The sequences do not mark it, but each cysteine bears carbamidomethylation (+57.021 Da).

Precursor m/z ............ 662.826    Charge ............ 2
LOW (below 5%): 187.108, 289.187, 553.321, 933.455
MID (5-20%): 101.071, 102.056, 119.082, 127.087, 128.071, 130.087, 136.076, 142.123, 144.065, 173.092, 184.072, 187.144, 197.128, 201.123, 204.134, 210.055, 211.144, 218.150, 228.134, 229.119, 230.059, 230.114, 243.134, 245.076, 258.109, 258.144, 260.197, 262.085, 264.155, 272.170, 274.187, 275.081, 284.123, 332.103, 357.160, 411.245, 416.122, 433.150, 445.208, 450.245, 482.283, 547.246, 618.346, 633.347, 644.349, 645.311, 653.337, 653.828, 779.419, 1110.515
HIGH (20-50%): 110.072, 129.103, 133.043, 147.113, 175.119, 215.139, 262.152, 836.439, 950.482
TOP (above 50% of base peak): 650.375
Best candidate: LTCNGEPAAHVR [99%]
Mods: only the fixed ones
Calculated monoisotopic mass: 1323.6354 Da
Cleavages seen: 10 of 11
Precursor neutral mass: 1323.637 Da
Residues the ladder does not order: L1-T2
Assigned peaks: 102.06: imm(E); 110.07: imm(H); 133.04: imm(C(cam)); 175.12: y1; 187.14: a2; 197.13: b2-H2O; 215.14: b2; 262.09: TC internal; 274.19: y2; 275.08: CN internal; 284.12: GEP internal; 332.10: CNG internal; 357.16: b3-H2O; 411.25: y3; 433.15: TCNG internal; 482.28: y4; 547.25: y10-NH3++; 553.32: y5; 633.35: y6-NH3; 650.38: y6; 779.42: y7; 836.44: y8; 933.46: y9-NH3; 950.48: y9; 1110.52: y10

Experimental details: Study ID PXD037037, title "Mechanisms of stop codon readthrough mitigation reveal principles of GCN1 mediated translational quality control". Species in the dataset: Caenorhabditis elegans and Homo sapiens. Digestion protease: trypsin. The instrument in this experiment was Q Exactive HF; ions were fragmented by HCD.